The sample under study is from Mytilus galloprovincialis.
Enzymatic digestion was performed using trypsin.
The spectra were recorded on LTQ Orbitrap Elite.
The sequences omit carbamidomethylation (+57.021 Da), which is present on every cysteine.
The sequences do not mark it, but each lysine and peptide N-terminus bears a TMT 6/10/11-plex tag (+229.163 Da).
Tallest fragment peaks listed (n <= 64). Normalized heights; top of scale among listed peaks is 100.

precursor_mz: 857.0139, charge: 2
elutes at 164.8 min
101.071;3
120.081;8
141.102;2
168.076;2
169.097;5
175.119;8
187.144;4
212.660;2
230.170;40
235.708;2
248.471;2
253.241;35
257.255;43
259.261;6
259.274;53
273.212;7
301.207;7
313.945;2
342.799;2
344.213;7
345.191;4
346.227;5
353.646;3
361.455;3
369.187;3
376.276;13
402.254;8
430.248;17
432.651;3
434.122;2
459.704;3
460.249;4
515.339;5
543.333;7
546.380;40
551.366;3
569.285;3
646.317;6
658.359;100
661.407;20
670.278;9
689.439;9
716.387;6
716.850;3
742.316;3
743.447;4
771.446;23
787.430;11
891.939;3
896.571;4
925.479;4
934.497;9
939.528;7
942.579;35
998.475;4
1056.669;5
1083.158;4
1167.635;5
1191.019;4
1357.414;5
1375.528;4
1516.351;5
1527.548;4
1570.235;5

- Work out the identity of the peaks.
  y1 +K at 376.28, y3 +GL at 546.38, y4 +N[+0.9840] at 661.41, y7 +PAI at 942.58, b1 +A at 301.21, b2 +E at 430.25, b3 +I at 543.33, b4 +D at 658.36, b5 +I at 771.45, b7 +PA at 939.53, b9 +IN[+0.9840] at 1167.64, a1 at 273.21, a2 at 402.25, a3 at 515.34, a5 at 743.45, internal PA-CO at 141.10, internal PA at 169.10, whole tag at 230.17

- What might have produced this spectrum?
  AEIDIPAIN[+0.9840]GLK
Chance of being right: 99%
Next best: nothing close

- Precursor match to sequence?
  theoretical_mz=857.0136; error=+0.4 ppm.

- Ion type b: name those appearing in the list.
  b1, b2, b3, b4, b5, b7 and b9.

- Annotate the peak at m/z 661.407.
  You are looking at y4 at m/z 661.407, which corresponds to the last 4 residues (NGLK), charge 1+.

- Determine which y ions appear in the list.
  y1, y3, y4 and y7.